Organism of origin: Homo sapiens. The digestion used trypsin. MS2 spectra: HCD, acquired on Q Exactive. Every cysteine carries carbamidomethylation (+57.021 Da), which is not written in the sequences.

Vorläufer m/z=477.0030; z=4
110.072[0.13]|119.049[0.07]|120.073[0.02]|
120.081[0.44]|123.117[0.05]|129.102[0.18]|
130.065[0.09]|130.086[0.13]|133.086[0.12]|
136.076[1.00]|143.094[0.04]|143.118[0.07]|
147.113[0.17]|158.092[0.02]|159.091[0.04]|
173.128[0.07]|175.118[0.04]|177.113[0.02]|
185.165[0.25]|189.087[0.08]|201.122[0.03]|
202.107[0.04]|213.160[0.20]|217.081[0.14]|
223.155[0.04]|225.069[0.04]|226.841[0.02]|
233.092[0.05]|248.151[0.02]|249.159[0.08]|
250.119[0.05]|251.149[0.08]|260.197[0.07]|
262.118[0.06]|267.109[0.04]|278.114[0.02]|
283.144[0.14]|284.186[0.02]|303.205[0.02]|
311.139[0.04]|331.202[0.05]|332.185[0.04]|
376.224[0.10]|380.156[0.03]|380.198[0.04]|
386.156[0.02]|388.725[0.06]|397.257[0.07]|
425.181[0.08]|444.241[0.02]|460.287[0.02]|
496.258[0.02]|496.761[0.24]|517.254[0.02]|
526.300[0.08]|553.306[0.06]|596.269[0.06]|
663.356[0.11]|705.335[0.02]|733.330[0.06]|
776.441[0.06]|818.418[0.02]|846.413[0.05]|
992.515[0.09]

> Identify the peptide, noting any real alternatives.
VIYFNYLSELHEHLK (99%)

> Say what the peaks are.
imm(H) = 110.072, imm(F) = 120.081, y1-H2O = 129.102, y1-NH3 = 130.086, imm(Y) = 136.076, y1 = 147.113, int LS-CO = 173.128, a2 = 185.165, int SE-CO = 189.087, int LS = 201.122, b2 = 213.160, int SE = 217.081, int LH-CO = 223.155, int NY-CO = 250.119, int LH = 251.149, y2 = 260.197, int FN = 262.118, int HE = 267.109, int NY = 278.114, int YF-CO = 283.144, int YF = 311.139, y5++ = 332.185, b3 = 376.224, y6++ = 388.725, y3 = 397.257, int YFN = 425.181, y7-H2O++ = 444.241, y8++ = 496.761, int LHEH = 517.254, y4 = 526.300, y9++ = 553.306, y5 = 663.356, y6 = 776.441, y8 = 992.515

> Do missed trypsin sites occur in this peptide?
None were missed.

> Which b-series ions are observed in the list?
b2 and b3.